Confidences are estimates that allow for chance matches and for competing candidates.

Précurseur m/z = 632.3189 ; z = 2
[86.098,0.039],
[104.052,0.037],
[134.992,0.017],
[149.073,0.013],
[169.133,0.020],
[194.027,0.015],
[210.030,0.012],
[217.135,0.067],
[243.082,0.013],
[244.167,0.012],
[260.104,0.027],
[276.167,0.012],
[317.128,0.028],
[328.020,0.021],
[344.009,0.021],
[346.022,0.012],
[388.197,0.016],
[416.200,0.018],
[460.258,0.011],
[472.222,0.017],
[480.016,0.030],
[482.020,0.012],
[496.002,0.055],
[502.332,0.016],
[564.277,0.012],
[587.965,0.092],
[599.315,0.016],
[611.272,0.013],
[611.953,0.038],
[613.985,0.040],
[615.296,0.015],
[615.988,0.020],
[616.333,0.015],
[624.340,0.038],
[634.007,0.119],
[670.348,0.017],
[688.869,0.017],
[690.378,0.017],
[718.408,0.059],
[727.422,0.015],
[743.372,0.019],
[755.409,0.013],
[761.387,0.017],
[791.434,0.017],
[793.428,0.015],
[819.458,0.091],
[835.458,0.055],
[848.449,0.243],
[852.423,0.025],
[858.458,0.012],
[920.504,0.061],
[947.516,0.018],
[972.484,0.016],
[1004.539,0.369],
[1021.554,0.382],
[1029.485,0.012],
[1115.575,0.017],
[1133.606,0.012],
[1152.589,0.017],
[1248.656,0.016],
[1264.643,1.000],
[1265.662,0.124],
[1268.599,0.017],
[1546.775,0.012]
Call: MQGVGTFVAEPK
Probability correct: 90%
Other candidates: none in contention
Elemental formula: C56H90N14O17S
Theoretical neutral mass: 1262.6329 Da
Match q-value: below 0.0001
Interpreted peaks:
| m/z | ion |
|---|---|
| 244.167 | y2 |
| 690.378 | y6 |
| 791.434 | y7 |
| 848.449 | y8 |
| 947.516 | y9 |
| 1004.539 | y10 |
| 260.104 | b2 |
| 317.128 | b3 |
| 416.200 | b4 |
| 1115.575 | y11-NH3 |
| 243.082 | b2-NH3 |
| 388.197 | a4 |
| 104.052 | Imm-M |

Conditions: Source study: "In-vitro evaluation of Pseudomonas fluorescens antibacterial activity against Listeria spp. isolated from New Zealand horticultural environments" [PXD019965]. The sample was taken from Pseudomonas fluorescens. Recorded for this sample: material: cells; medium: BHI broth; time: 24 h growth; extract: whole-cell lysate, tryptic digest. The proteins were cleaved with trypsin. Spectra were acquired on TripleTOF 6600.